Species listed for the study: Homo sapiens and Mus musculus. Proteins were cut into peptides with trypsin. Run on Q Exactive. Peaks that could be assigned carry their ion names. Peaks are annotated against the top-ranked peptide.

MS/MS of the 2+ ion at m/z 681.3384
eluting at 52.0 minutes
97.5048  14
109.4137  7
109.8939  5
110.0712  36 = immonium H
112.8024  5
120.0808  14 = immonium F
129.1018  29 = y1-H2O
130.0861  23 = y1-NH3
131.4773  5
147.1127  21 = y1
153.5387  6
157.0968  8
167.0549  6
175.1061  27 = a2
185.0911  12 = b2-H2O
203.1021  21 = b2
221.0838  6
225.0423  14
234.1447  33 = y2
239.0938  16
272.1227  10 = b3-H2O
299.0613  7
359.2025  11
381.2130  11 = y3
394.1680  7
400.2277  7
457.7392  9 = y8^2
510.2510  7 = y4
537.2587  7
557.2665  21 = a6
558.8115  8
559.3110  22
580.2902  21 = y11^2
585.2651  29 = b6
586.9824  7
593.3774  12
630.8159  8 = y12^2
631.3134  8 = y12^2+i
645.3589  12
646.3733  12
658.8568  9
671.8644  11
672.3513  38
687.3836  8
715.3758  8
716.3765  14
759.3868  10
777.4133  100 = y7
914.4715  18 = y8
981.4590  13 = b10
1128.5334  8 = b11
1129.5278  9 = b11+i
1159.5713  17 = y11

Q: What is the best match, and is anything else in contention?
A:
1. TTSSAHPGLEFSK, firm, 99%

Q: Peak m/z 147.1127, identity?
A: m/z 147.1127 is labelled y1, which refers to the last residue (K), charge 1+.